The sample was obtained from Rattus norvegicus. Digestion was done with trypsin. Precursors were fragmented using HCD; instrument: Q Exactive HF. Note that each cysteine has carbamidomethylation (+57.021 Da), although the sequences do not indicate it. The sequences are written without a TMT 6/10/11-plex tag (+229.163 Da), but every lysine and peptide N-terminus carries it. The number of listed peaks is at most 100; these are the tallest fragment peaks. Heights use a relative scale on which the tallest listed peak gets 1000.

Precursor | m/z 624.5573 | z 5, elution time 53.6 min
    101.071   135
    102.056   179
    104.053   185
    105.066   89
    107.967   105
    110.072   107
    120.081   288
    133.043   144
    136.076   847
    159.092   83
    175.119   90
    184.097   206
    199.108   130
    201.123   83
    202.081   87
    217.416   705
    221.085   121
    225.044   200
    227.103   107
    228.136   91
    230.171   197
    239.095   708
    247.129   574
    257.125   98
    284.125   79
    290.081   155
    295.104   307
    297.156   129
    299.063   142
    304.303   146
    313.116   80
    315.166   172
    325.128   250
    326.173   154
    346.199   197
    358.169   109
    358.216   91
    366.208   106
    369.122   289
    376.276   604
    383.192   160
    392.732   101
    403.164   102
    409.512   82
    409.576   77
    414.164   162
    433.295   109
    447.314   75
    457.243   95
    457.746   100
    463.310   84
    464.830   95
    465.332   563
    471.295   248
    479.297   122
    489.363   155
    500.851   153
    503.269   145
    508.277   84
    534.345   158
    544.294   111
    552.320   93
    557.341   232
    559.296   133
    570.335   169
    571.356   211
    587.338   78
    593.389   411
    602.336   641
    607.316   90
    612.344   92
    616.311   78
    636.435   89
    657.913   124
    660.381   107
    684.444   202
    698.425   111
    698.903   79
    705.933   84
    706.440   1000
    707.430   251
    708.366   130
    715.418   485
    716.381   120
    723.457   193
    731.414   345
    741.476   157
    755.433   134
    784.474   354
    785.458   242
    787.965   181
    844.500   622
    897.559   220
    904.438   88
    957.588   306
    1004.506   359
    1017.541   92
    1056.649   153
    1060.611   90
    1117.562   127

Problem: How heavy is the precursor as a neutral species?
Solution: By the relation M = (m/z − 1.00728) × 5, M is 3117.750 Da.

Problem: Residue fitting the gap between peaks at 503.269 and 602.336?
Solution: Observed 99.067, residue mass 99.068, matched to valine (V).

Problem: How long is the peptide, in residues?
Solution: It contains 22 residues.

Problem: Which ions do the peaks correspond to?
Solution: 376.276 [y1 +K]; 465.332 [y4 2+ +PVK]; 500.851 [y5 2+ +A]; 593.389 [y7 2+ +GQ]; 657.913 [y8 2+ +E]; 706.440 [y9 2+ +P]; 471.295 [y9 3+]; 787.965 [y10 2+ +Y]; 503.269 [b3 +DGT]; 602.336 [b4 +V]; 715.418 [b5 +L]; 1004.506 [b7 +CE]; 1117.562 [b8 +L]; 257.125 [internal-GQA]; 284.125 [internal-PEG]; 297.156 [internal-QAP]; 315.166 [internal-INS]; 403.164 [internal-LCE]; 101.071 [immonium Q]; 102.056 [immonium E]; 133.043 [immonium C(cam)]; 136.076 [immonium Y]; 230.171 [intact tag]

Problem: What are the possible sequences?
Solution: DGTVLCELINSLYPEGQAPVKK [99%]

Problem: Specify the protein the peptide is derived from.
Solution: Transgelin-2 (Tagln2, Q5XFX0), residues 58 to 79.

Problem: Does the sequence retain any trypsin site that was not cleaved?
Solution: 1, located after K21.

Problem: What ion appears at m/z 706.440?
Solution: For m/z 706.440, the assignment is y9 2+: the last 9 residues (PEGQAPVKK), charge 2+.